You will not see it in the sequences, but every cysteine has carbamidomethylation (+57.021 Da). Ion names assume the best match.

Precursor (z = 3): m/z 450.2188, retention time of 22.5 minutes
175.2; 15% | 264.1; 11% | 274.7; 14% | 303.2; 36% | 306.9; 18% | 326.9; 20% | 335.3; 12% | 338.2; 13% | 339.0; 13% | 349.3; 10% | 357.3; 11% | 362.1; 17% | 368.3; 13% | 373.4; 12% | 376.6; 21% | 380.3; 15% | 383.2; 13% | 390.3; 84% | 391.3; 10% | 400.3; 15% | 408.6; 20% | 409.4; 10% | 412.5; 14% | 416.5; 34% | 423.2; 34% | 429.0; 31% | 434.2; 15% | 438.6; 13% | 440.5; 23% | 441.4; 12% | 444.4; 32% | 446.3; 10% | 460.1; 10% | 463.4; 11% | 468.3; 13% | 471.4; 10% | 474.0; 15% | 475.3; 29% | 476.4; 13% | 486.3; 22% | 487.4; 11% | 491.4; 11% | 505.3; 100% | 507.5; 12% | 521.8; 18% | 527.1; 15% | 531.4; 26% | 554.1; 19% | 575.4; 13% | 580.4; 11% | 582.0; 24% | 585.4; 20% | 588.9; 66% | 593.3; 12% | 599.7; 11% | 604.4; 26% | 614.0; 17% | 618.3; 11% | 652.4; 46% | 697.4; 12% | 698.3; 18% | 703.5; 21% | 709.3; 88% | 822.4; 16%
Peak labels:
175.2 → y1 +R
303.2 → y3 +GA
390.3 → y4 +S
505.3 → y5 +D
652.4 → y6 +F
326.9 → y6^2
709.3 → y7 +G
822.4 → y8 +L
554.1 → y10^2 +HM[+15.9949]
380.3 → b3 +NKH
697.4 → b6 +M[+15.9949]LG
349.3 → b6^2
423.2 → b7^2 +F
444.4 → precursor-H2O^3
391.3 → y4 13C
Top hit: NKHM[+15.9949]LGFDSGAR 99%
Mods: oxidation on M4 | Molecular formula: C56H89N19O18S | Intensity explained: 39% | Bonds covered: 9 of 11 | Precursor neutral mass: 1347.635 Da | Order not shown by the fragments: N1-K2, G10-A11

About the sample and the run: Experimental condition: run type: fraction series; organism: Candidatus Nanohaloarchaeum antarcticus with Halorubrum lacusprofundi (enrichment co-culture); material: cells (whole cell protein extract); extract: SDS-PAGE gel slice, in-gel trypsin digest; fraction: gel slice 95-175 kDa. The sample was digested using trypsin. The mass spectrometer used for acquisition was Orbitrap Fusion Lumos. Fragment tolerance: 0.5 m/z.